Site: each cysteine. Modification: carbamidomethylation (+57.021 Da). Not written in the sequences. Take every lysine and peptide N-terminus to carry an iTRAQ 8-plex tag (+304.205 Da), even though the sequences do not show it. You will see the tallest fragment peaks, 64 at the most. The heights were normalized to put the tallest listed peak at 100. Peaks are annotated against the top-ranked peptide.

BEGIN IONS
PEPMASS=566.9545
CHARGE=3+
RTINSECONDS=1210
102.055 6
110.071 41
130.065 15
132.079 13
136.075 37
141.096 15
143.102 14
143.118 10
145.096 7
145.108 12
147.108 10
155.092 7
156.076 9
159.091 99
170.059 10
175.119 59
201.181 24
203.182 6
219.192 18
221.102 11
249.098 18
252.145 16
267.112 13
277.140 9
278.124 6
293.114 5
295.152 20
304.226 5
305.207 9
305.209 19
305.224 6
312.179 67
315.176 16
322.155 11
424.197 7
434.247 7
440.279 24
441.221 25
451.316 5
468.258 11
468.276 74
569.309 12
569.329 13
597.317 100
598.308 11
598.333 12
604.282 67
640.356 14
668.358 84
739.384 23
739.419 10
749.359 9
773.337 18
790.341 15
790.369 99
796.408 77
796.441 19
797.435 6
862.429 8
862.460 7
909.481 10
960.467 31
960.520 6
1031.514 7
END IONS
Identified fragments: b_2 (597.317), W immonium (159.091), y_5 (790.369), b_3 (668.358), b_5 (796.408), b_1 (468.276), y_4 (604.282), y_2 (312.179), y_1 (175.119), H immonium (110.071), Y immonium (136.075), y_7 (960.467), y_3 (441.221), a_1 (440.279), b_4 (739.384), y_2-NH3 (295.152), y_5-NH3 (773.337), a_3 (640.356), a_2 (569.329), b_6 (909.481), y_3-NH3 (424.197), y_8 (1031.514), E immonium (102.055), internal-YE (293.114)
Likeliest peptide: YEAAGIWYEHR
Match probability: 0.99
Modified residues: only the fixed ones | Formula: C72[13C]7H111N20[15N]O21 | Precursor error: -3.1 ppm | Bonds covered: 10 of 10 | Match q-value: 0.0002 | Protein match: Isocitrate dehydrogenase [NADP] (Ahy_A07g032256, A0A444YCA5) | Residues: 240-250 | Protein's organism: Arachis hypogaea | Residues the ladder does not order: none

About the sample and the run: The sample was prepared from Arachis hypogaea. Experimental condition: run type: fraction series; material: shell; extract: high-pH reversed-phase peptide fraction; itraq channels: mixed treatment conditions. The peptides come from proteins digested with trypsin. Mass spectrometer used: TripleTOF 5600.